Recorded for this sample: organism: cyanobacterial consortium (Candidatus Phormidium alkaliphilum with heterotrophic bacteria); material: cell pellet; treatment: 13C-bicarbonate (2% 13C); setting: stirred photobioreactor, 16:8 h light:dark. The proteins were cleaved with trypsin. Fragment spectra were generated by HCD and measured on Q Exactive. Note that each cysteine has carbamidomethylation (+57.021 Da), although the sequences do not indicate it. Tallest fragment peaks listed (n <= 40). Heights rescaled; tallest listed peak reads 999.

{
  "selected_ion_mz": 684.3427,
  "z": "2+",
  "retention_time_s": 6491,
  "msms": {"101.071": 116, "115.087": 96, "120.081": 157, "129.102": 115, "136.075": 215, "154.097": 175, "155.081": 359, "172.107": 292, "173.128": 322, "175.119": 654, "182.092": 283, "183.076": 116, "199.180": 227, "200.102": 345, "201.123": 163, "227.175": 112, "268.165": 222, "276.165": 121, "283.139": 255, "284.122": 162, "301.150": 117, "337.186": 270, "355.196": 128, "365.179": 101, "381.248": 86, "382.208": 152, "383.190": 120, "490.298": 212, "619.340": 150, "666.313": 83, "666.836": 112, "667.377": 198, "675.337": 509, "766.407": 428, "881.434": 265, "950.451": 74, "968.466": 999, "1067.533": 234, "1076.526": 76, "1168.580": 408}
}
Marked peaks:
101.07  a1
120.08  imm(F)
172.11  a2
173.13  internal TV-CO
175.12  y1
182.09  b2-H2O
183.08  b2-NH3
200.10  b2
201.12  internal TV
276.17  y2
283.14  b3-H2O
284.12  b3-NH3
301.15  b3
382.21  b4-H2O
383.19  b4-NH3
490.30  y4
619.34  y5
675.34  parent-H2O++
766.41  y6
881.43  y7
950.45  y8-H2O
968.47  y8
1067.53  y9
1168.58  y10
Leading candidate: QATVSDFETITR, probability 99%
Chemical formula: C58H94N16O22; Calculated monoisotopic mass: 1366.6729 Da; Explained intensity: 72%; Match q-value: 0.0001